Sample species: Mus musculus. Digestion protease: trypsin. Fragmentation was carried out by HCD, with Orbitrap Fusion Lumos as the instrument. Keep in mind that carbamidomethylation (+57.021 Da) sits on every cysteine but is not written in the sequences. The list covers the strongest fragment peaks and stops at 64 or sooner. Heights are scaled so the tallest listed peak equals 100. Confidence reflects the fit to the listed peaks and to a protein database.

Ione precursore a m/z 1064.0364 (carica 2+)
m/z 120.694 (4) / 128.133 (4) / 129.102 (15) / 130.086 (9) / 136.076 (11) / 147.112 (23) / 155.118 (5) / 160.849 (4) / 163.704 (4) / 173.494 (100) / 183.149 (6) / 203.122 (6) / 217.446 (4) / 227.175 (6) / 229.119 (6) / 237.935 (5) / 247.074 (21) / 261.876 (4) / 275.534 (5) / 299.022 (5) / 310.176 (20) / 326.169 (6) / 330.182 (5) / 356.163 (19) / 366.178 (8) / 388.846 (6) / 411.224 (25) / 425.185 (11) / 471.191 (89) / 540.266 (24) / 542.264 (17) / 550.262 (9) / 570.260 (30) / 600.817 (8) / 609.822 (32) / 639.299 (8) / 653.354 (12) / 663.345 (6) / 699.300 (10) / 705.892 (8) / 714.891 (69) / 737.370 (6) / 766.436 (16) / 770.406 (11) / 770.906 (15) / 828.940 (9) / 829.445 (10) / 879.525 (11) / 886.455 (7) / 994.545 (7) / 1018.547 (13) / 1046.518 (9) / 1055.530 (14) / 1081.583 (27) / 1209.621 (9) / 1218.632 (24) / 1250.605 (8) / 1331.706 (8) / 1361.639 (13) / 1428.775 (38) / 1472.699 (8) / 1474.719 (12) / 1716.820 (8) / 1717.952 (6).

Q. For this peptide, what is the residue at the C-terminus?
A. Lysine (K).

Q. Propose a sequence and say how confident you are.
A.
1. [-17.0265]-QLMDVEPIHSDILLETYK: very high

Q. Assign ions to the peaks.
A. {"y1": 147.112, "y2": 310.176, "y3": 411.224, "y4": 540.266, "y5": 653.354, "y6": 766.436, "y7": 879.525, "y8": 994.545, "y9": 1081.583, "y10": 1218.632, "y10 2+": 609.822, "y11": 1331.706, "y12": 1428.775, "y12 2+": 714.891, "y14 2+": 828.940, "y15 2+": 886.455, "b3": 356.163, "b4": 471.191, "b5": 570.260, "b6": 699.300, "b12": 1361.639, "b13": 1474.719, "y1-H2O": 129.102, "y1-NH3": 130.086, "y10-H2O 2+": 600.817, "y12-H2O 2+": 705.892, "y13-H2O 2+": 770.406, "y13-NH3 2+": 770.906, "a5": 542.264, "p-NH3 2+": 1055.530, "internal IL": 227.175, "internal VE": 229.119, "internal MD": 247.074, "internal VEP": 326.169, "internal PIHSD": 550.262, "internal PIHSDI": 663.345, "imm Y": 136.076, "y14 2+ isotope": 829.445}

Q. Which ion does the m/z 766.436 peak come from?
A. m/z 766.436, ion y6, the last 6 residues (LLETYK), charge 1+.

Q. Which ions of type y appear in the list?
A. y1, y2, y3, y4, y5, y6, y7, y8, y9, y10, y11, y12, y14 and y15.